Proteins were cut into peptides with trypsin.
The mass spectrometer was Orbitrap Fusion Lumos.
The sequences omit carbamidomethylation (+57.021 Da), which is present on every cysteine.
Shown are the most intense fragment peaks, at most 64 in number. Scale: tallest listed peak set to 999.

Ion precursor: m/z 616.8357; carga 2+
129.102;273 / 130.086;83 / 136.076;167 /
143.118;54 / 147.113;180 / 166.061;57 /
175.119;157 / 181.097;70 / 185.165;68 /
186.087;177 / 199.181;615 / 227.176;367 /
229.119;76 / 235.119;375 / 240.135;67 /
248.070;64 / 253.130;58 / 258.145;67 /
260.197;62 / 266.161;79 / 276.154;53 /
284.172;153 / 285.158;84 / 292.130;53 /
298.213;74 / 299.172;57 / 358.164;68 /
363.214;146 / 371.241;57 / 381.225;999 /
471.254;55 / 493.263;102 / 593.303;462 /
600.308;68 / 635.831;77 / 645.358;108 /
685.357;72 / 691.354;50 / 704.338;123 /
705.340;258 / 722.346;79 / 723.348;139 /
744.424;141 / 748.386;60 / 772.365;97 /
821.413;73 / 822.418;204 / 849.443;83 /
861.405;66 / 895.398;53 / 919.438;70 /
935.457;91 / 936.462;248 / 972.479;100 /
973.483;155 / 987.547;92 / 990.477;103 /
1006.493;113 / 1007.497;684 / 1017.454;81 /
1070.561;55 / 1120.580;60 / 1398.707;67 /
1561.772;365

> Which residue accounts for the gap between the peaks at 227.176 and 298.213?
The peaks are 71.037 apart, matching alanine (A) with residue mass 71.037.

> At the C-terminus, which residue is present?
Residue: lysine (K).

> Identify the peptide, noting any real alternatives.
LLANVEPDPHK
Est. probability: 99%

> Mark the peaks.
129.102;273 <y1-H2O> / 130.086;83 <y1-NH3> / 136.076;167 <?> /
143.118;54 <?> / 147.113;180 <y1> / 166.061;57 <?> /
175.119;157 <?> / 181.097;70 <?> / 185.165;68 <?> /
186.087;177 <?> / 199.181;615 <a2> / 227.176;367 <b2> /
229.119;76 <?> / 235.119;375 <?> / 240.135;67 <?> /
248.070;64 <?> / 253.130;58 <?> / 258.145;67 <?> /
260.197;62 <?> / 266.161;79 <y2-H2O> / 276.154;53 <?> /
284.172;153 <y2> / 285.158;84 <int. ANV> / 292.130;53 <?> /
298.213;74 <b3> / 299.172;57 <int. LAN> / 358.164;68 <?> /
363.214;146 <y3-H2O> / 371.241;57 <?> / 381.225;999 <y3> /
471.254;55 <?> / 493.263;102 <?> / 593.303;462 <y5> /
600.308;68 <?> / 635.831;77 <?> / 645.358;108 <?> /
685.357;72 <?> / 691.354;50 <?> / 704.338;123 <y6-H2O> /
705.340;258 <?> / 722.346;79 <y6> / 723.348;139 <?> /
744.424;141 <?> / 748.386;60 <?> / 772.365;97 <?> /
821.413;73 <y7> / 822.418;204 <?> / 849.443;83 <?> /
861.405;66 <?> / 895.398;53 <?> / 919.438;70 <?> /
935.457;91 <y8> / 936.462;248 <?> / 972.479;100 <?> /
973.483;155 <?> / 987.547;92 <?> / 990.477;103 <?> /
1006.493;113 <y9> / 1007.497;684 <?> / 1017.454;81 <?> /
1070.561;55 <?> / 1120.580;60 <?> / 1398.707;67 <?> /
1561.772;365 <?>